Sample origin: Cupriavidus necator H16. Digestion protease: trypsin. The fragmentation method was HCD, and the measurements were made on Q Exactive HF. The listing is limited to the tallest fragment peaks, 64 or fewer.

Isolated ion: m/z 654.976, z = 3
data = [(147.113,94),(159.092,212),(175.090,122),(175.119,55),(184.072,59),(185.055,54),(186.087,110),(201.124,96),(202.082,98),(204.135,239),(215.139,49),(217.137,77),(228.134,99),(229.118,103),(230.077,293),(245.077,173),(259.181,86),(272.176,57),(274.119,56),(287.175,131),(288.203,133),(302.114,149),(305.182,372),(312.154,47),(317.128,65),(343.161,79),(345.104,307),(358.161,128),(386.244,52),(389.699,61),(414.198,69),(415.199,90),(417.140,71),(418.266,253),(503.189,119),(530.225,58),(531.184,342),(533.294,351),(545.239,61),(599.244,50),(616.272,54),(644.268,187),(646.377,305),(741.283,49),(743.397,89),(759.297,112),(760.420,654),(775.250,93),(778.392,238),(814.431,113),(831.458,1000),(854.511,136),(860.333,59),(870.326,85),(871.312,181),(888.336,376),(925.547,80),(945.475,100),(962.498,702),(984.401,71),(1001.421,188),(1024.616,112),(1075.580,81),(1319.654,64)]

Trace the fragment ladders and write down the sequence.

Given a precursor m/z of 654.976 and a charge of 3+, the neutral mass equals 1961.906 Da.

y series | from C-terminus | start H2O + H+ (19.018):
y1 147.113: +128.095 = K
y2 204.135: +57.022 = G
y3 305.182: +101.047 = T
y4 418.266: +113.084 = L/I
y5 533.294: +115.028 = D
y6 646.377: +113.083 = L/I
y7 760.420: +114.043 = N
y8 831.458: +71.038 = A
y9 962.498: +131.040 = M
y10 1075.580: +113.082 = L/I
y12 1319.654: +244.074 = a gap, perhaps D + E, or M(+15.99) + P
Gap from the last y ion to MH+: 643.26 = a gap (residues unknown)

Beginning at a proton (1.007), read the b ions from the N-terminus:
b2 230.077: +229.070 = a gap, perhaps D + N
b3 345.104: +115.027 = D
b4 531.184: +186.080 = W
b5 644.268: +113.084 = L/I
b6 759.297: +115.029 = D
b7 888.336: +129.039 = E
b8 1001.421: +113.085 = L/I

Reading, N- to C-terminus: (229.070 Da)DWLDELMANLDLTGK (unresolved stretches are given as masses). I and L are not distinguished.

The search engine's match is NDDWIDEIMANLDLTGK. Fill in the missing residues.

Gap 229.070 -> ND (229.070)
Peptide mass: 1961.904 Da (calculated).

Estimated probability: 0.99
Peaks accounted for:
* 147.113 = y1
* 204.135 = y2
* 305.182 = y3
* 418.266 = y4
* 533.294 = y5
* 646.377 = y6
* 760.420 = y7
* 831.458 = y8
* 962.498 = y9
* 1075.580 = y10
* 1319.654 = y12
* 230.077 = b2
* 345.104 = b3
* 531.184 = b4
* 644.268 = b5
* 759.297 = b6
* 888.336 = b7
* 1001.421 = b8
* 287.175 = y3-H2O
* 201.124 = y4-NH3^2
* 743.397 = y7-NH3
* 814.431 = y8-NH3
* 945.475 = y9-NH3
* 741.283 = b6-H2O
* 870.326 = b7-H2O
* 871.312 = b7-NH3
* 984.401 = b8-NH3
* 202.082 = a2
* 503.189 = a4
* 616.272 = a5
* 186.087 = internal AN
* 215.139 = internal LT
* 228.134 = internal NL
* 229.118 = internal ID
* 245.077 = internal DE
* 274.119 = internal DW-CO
* 302.114 = internal DW
* 317.128 = internal MAN
* 343.161 = internal NLD
* 358.161 = internal IDE
* 414.198 = internal ANLD
* 415.199 = internal DWI
* 417.140 = internal DDW
* 530.225 = internal DDWI
* 159.092 = Imm-W